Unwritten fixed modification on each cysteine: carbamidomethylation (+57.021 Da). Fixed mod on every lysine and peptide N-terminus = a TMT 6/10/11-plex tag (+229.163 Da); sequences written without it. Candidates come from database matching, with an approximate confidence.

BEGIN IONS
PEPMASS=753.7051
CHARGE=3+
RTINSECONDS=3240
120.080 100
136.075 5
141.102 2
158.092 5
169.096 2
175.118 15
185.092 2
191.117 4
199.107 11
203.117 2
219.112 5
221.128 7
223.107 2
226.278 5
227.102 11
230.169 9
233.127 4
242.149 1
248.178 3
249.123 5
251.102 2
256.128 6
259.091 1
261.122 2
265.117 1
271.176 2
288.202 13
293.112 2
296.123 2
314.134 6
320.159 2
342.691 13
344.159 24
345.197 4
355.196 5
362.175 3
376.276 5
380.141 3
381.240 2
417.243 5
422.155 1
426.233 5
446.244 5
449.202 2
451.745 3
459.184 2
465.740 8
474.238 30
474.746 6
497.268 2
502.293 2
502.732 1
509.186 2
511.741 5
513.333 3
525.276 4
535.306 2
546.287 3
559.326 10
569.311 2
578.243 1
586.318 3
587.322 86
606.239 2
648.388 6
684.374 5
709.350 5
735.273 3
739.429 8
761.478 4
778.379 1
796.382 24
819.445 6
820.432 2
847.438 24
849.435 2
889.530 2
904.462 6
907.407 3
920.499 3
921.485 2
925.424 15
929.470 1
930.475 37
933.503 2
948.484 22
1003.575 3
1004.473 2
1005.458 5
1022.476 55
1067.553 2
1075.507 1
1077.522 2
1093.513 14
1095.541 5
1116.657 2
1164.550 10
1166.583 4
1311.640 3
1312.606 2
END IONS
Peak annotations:
| m/z | ion |
|---|---|
| 175.118 | y1 |
| 288.202 | y2 |
| 417.243 | y3 |
| 546.287 | y4 |
| 709.350 | y5 |
| 796.382 | y6 |
| 925.424 | y7 |
| 1022.476 | y8 |
| 511.741 | y8^2 |
| 1093.513 | y9 |
| 1164.550 | y10 |
| 345.197 | b1 |
| 474.238 | b2 |
| 587.322 | b3 |
| 684.374 | b4 |
| 847.438 | b5 |
| 948.484 | b6 |
| 1166.583 | b8 |
| 158.092 | y1-NH3 |
| 271.176 | y2-NH3 |
| 907.407 | y7-H2O |
| 1004.473 | y8-H2O |
| 1005.458 | y8-NH3 |
| 502.732 | y8-H2O^2 |
| 1075.507 | y9-H2O |
| 569.311 | b3-H2O |
| 930.475 | b6-H2O |
| 446.244 | a2 |
| 559.326 | a3 |
| 819.445 | a5 |
| 141.102 | internal-AP-CO |
| 169.096 | internal-AP |
| 191.117 | internal-FA-CO |
| 199.107 | internal-PE-CO |
| 219.112 | internal-FA |
| 221.128 | internal-TF-CO |
| 223.107 | internal-SY-CO |
| 227.102 | internal-PE |
| 233.127 | internal-PY-CO |
| 249.123 | internal-TF |
| 251.102 | internal-SY |
| 259.091 | internal-EE |
| 261.122 | internal-PY |
| 265.117 | internal-YT |
| 293.112 | internal-YE |
| 296.123 | internal-PES-H2O |
| 314.134 | internal-PES |
| 320.159 | internal-TFA |
| 422.155 | internal-YEE |
| 509.186 | internal-ESYE |
| 606.239 | internal-PESYE |
| 120.080 | imm. F |
| 136.075 | imm. Y |
| 230.169 | intact tag |
ID: DELPYTFAAPESYEELR
Estimated confidence: 0.99
Calculated mass: 2258.0946 Da | Intensity explained: 77% | Bond coverage: 16 of 16 | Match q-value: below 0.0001 | Measured neutral mass: 2258.093 Da | Order not shown by the fragments: none

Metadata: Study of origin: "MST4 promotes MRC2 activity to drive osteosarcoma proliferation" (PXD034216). Material from Homo sapiens was analysed. The protease here was trypsin. Note that the data were acquired on Orbitrap Fusion with HCD fragmentation.